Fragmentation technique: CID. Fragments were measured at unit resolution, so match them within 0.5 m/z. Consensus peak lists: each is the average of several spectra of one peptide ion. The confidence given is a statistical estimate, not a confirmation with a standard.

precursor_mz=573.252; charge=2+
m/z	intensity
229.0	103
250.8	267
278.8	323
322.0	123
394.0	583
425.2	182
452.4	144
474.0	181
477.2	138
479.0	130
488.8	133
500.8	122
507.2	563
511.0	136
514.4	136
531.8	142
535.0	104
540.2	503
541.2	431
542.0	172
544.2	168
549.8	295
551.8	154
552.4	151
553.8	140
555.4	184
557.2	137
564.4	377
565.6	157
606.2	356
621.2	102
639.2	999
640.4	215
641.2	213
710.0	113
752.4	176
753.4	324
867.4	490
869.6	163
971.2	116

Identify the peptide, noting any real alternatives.
DYDIVM[Oxidation]AM[Oxidation]R (very strong, 99%)

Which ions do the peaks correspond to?
ion	m/z
y5+	639.2
b3+	394.0
b4+	507.2
y4+	540.2
y7+	867.4
precursor-H2O++	564.4
b5+	606.2
b6+	753.4
b2+	278.8
y6+	752.4
y2+	322.0
b8+	971.2

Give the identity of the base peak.
The peak at m/z 639.2 is y5+: the last 5 residues (VMAMR), charge 1+.

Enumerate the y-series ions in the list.
y2, y4, y5, y6 and y7.

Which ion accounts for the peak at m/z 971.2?
The ion observed at m/z 971.2 is b8+. It represents the first 8 residues (DYDIVMAM), charge 1+.